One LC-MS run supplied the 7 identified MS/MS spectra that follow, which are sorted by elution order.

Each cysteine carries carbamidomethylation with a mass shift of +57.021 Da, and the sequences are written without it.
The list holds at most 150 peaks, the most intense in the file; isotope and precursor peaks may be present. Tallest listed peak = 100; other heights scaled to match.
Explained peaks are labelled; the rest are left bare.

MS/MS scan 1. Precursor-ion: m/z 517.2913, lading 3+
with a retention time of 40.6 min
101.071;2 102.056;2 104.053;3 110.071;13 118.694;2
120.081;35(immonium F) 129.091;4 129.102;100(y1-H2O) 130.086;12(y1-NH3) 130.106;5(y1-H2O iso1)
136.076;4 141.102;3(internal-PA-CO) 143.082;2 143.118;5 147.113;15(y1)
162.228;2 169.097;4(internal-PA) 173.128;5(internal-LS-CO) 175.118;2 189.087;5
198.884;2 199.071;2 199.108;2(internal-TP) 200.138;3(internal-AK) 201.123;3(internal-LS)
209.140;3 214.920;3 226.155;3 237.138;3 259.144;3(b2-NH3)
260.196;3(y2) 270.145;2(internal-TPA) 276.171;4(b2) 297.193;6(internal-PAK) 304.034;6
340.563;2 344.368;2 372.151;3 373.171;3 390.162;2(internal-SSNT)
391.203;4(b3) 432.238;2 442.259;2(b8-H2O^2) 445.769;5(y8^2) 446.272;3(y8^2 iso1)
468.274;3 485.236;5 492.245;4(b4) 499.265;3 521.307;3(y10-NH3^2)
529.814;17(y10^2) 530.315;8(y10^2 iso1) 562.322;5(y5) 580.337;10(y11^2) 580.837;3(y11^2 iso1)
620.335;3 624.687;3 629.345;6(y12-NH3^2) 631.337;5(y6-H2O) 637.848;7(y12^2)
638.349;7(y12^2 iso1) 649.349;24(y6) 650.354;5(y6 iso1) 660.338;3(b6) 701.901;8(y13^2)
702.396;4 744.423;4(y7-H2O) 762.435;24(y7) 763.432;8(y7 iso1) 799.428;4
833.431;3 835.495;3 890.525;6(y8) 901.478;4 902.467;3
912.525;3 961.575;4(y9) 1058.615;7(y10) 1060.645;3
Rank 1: FKDTPAKLSSNTIK, 0.99
Theoretical neutral mass: 1548.8512 Da | Precursor error: +0.6 ppm | Organism: Helicobacter cinaedi | Measured neutral mass: 1548.852 Da | Order not fixed by the main ion series: S10-T12

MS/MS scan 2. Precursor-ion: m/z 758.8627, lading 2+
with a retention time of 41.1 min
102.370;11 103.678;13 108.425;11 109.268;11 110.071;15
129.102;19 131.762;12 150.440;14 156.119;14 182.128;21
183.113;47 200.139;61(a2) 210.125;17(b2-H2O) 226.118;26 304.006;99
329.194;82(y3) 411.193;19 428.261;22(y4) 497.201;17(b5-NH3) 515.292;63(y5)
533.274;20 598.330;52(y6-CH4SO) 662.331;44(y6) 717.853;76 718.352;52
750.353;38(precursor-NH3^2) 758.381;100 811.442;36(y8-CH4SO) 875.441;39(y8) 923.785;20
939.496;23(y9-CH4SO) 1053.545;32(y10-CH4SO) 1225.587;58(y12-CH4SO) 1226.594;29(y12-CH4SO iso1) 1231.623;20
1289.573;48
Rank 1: QVGDNQNVM[+15.9949]SVGPR, 0.90
Theoretical neutral mass: 1515.7100 Da | Precursor error: +0.6 ppm | Organism: Helicobacter cinaedi | Measured neutral mass: 1515.711 Da | Order not fixed by the main ion series: Q1-Q6, N7-V8, G12-R14

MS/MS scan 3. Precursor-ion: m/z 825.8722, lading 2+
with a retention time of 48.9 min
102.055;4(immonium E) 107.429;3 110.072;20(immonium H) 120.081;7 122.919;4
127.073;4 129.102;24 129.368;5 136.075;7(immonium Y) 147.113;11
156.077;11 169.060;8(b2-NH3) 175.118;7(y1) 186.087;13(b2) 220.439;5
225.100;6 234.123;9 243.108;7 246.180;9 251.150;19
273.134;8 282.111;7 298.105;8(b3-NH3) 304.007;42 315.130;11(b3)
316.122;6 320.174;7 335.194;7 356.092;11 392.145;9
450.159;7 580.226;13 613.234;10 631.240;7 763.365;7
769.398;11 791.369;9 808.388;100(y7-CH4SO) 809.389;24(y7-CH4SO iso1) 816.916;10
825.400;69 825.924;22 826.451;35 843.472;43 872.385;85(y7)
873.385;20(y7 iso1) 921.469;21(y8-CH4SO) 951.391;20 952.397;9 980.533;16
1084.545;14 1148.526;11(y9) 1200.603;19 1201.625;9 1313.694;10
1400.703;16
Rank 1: ANESTYIPM[+15.9949]GCVHR, 0.90
Theoretical neutral mass: 1649.7290 Da | Precursor error: +0.5 ppm | Measured neutral mass: 1649.730 Da | Order not fixed by the main ion series: A1-N2, S4-T5, Y6-I7, P8-H13

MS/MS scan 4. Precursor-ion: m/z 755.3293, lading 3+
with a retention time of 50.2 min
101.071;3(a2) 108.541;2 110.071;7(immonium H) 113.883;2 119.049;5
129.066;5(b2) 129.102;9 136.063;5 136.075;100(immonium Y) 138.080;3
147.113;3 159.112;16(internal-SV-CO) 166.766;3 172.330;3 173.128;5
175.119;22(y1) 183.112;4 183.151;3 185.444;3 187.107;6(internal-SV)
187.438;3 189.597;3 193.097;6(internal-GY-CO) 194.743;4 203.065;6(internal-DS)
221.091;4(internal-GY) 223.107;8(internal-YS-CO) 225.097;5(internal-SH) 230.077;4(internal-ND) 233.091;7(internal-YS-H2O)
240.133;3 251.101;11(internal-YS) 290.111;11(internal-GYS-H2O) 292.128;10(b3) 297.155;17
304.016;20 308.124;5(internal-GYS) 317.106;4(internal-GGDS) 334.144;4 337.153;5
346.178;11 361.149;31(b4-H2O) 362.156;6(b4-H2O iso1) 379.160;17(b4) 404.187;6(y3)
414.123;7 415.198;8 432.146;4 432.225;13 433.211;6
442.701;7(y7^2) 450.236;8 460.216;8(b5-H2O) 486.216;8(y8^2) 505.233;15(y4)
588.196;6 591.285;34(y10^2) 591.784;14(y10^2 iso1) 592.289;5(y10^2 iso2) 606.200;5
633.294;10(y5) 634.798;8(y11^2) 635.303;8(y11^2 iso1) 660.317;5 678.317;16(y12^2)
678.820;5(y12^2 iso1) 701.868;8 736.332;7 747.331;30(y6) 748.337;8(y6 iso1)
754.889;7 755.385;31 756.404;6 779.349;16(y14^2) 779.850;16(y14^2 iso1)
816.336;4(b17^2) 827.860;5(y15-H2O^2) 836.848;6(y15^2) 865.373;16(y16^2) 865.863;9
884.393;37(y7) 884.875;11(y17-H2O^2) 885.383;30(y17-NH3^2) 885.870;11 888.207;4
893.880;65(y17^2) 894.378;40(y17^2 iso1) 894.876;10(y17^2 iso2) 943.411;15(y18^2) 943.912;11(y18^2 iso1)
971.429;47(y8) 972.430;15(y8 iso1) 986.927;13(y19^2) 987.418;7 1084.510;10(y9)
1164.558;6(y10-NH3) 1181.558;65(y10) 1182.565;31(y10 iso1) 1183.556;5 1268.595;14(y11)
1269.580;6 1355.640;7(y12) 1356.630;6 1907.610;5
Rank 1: AGYSVGGDSDSSPLSHNQTNDR, 0.99
Theoretical neutral mass: 2262.9737 Da | Precursor error: -3.4 ppm | Organism: Helicobacter cinaedi | Measured neutral mass: 2262.966 Da | Order not fixed by the main ion series: A1-G2, S9-D10, N20-D21

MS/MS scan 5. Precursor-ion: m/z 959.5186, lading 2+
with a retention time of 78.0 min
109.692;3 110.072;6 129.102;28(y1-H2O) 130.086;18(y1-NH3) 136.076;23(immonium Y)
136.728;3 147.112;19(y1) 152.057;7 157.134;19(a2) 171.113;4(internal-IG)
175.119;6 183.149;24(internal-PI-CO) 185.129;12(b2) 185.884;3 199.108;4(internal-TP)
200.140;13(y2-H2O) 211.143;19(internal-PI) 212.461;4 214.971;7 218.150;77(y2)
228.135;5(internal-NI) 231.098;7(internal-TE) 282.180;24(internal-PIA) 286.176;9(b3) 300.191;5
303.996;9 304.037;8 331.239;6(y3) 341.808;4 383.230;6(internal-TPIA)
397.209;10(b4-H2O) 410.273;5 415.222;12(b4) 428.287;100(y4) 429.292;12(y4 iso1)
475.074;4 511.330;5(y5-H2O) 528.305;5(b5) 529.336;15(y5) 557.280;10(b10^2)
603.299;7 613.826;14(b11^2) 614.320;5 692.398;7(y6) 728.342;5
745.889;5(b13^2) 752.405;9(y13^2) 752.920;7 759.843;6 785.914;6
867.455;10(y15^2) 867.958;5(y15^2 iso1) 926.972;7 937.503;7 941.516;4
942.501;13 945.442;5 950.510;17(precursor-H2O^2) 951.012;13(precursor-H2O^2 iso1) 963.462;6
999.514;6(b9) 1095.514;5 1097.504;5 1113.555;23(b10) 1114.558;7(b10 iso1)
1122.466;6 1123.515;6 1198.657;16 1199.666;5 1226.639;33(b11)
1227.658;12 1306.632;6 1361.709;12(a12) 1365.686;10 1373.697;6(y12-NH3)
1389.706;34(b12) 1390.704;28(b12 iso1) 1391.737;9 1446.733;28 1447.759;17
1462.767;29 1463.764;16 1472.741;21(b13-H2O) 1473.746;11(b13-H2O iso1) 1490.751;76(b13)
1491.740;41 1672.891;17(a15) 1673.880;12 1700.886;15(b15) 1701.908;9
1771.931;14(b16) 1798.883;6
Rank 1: AITEIGERENIYTPIAK, 0.99
Theoretical neutral mass: 1917.0207 Da | Precursor error: +1.0 ppm | Organism: Helicobacter cinaedi | Measured neutral mass: 1917.023 Da | Order not fixed by the main ion series: A1-I2, G6-E9

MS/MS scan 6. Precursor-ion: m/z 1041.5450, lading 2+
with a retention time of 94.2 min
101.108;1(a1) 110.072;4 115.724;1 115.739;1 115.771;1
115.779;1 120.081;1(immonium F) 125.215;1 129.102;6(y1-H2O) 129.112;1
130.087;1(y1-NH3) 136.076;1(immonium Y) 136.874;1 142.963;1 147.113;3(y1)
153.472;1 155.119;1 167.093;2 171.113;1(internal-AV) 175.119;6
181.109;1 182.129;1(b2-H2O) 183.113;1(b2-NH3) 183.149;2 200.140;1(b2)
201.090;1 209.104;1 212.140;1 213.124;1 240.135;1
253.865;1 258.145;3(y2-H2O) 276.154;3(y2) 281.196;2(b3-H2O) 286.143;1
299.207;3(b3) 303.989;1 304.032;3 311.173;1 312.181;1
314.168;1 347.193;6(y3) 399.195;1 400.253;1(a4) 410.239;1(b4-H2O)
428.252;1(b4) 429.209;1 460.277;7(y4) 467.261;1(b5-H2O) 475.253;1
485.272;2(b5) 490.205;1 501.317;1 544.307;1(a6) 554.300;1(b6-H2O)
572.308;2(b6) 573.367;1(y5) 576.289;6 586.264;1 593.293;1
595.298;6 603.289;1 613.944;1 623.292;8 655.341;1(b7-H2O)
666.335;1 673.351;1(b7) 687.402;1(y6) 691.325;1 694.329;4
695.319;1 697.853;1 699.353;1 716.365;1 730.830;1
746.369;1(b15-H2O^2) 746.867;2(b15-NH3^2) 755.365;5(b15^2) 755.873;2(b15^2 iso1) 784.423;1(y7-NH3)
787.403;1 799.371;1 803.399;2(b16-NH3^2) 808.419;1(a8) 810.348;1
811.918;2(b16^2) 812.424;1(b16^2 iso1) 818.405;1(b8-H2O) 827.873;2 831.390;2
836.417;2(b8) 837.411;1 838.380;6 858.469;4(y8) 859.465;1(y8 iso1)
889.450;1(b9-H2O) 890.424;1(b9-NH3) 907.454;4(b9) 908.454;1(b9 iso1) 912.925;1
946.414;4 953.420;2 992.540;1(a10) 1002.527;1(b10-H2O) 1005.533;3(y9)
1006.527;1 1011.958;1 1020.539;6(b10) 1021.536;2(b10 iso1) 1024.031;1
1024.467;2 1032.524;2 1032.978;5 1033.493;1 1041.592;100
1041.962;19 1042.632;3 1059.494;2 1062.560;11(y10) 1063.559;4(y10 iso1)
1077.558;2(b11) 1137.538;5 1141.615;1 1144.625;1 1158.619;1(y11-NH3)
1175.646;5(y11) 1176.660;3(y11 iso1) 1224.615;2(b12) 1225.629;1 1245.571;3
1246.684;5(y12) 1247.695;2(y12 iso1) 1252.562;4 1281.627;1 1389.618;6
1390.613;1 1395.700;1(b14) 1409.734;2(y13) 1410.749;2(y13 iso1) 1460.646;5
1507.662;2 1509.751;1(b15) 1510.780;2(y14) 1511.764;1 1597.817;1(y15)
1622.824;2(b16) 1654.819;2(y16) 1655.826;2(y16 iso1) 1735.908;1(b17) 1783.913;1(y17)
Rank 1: KAVEGSTYALGFGNNILAEK, 0.99
Theoretical neutral mass: 2081.0793 Da | Precursor error: -1.9 ppm | Measured neutral mass: 2081.075 Da | Order not fixed by the main ion series: K1-A2, G13-N14

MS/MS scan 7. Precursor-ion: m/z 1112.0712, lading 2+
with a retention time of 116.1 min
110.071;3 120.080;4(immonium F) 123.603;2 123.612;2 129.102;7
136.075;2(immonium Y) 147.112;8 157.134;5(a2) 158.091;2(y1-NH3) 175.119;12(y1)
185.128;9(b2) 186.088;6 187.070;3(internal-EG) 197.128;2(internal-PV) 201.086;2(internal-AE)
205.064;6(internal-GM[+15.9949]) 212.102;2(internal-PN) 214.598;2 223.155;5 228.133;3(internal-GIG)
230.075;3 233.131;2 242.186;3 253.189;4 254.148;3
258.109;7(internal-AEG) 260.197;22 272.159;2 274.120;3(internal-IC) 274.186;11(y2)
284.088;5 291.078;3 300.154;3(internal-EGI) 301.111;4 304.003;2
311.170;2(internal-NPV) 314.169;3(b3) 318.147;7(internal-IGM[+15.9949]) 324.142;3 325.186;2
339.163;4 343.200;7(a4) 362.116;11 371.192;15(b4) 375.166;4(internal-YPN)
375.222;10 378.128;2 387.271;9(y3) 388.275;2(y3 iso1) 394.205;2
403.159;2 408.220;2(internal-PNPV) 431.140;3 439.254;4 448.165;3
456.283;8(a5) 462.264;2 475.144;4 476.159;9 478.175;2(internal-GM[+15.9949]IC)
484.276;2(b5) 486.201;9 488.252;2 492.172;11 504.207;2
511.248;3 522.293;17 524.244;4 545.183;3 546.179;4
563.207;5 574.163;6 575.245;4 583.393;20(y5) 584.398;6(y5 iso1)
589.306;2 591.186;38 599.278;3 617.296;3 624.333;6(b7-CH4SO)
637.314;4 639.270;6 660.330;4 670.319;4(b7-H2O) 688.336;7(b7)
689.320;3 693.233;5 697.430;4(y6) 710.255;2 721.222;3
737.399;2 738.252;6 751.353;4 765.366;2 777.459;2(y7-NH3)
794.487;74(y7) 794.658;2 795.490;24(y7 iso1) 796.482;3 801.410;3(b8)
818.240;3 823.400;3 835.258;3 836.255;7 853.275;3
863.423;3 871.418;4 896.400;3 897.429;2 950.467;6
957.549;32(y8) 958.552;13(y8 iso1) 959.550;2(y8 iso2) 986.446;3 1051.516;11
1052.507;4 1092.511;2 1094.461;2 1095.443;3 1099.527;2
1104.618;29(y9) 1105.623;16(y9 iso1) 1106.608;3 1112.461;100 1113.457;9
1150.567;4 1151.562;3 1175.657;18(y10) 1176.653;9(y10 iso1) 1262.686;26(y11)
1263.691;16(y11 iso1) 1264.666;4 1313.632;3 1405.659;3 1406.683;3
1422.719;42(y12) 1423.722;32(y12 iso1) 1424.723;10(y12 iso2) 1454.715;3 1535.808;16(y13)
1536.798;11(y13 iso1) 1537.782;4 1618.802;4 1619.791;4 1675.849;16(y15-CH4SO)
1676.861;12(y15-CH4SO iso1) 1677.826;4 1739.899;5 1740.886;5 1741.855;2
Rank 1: IAEGIGM[+15.9949]ICSAFYPNPVIVR, 0.99
Theoretical neutral mass: 2222.1228 Da | Precursor error: +2.3 ppm | Organism: Helicobacter cinaedi | Measured neutral mass: 2222.128 Da | Order not fixed by the main ion series: I1-A2, G6-M7, P16-V17

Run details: Sample origin: Helicobacter cinaedi CCUG 18818 = ATCC BAA-847. Enzymatic digestion was performed using trypsin. Acquired on Q Exactive HF.